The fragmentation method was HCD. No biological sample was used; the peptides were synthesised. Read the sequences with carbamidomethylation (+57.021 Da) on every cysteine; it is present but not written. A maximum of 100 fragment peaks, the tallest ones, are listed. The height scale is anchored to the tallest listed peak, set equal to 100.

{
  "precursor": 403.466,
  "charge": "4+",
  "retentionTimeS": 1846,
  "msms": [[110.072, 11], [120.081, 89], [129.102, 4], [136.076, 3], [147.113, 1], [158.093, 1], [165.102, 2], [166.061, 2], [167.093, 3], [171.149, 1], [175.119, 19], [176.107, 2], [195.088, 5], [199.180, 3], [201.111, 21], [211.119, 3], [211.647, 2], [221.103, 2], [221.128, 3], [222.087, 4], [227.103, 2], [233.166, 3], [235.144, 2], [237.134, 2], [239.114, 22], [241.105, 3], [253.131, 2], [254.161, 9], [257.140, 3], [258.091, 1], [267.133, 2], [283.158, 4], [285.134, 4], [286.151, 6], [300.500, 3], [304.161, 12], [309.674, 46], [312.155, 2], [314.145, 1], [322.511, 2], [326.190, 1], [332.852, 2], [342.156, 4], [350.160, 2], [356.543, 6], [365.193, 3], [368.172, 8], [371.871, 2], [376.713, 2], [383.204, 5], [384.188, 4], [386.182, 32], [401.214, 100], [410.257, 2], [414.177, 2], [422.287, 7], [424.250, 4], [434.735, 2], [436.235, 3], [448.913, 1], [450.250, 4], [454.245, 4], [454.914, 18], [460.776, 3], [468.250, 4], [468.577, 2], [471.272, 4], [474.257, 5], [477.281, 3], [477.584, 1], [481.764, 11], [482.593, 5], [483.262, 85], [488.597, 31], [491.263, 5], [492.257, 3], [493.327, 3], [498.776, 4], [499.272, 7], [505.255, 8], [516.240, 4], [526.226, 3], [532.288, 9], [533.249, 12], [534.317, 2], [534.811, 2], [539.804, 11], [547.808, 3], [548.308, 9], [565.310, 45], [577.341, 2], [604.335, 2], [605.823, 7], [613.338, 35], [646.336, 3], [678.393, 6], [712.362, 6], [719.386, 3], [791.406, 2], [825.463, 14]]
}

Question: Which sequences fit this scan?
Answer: FTHFLPRPVDPER
Confidence in the match: almost certain, 99%
Close rivals: none in contention

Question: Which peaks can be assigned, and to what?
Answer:
y3	401.21
immonium F	120.08
y8^2+	483.26
PRPVD internal	565.31
y10^2+	613.34
b3	386.18
y12^3+	488.60
TH internal	239.11
y3^2+	201.11
y1	175.12
y11^3+	454.91
b4	533.25
y2	304.16
y9^2+	539.80
immonium H	110.07
PR internal	254.16
b9^2+	548.31
a4	505.26
b3-18	368.17
b10^2+	605.82
y2-18	286.15
y6	712.36
y8-18^2+	474.26
y3-18	383.20
b8^2+	498.78
HF internal	285.13
b7^2+	450.25
y3-17	384.19
y4	516.24
TH-28 internal	211.12
a2	221.13
b5	646.34
b7^3+	300.50
HF-28 internal	257.14
PVD internal	312.16
y7^2+	434.74
b8^3+	332.85
TH-18 internal	221.10
y8^3+	322.51
y10-18^2+	604.34
PE internal	227.10
y1-17	158.09

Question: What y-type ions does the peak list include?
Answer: y1, y2, y3, y4, y6, y7, y8, y9, y10, y11 and y12.

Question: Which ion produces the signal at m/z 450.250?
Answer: Peak m/z 450.250 -> b7^2+: the first 7 residues (FTHFLPR), charge 2+.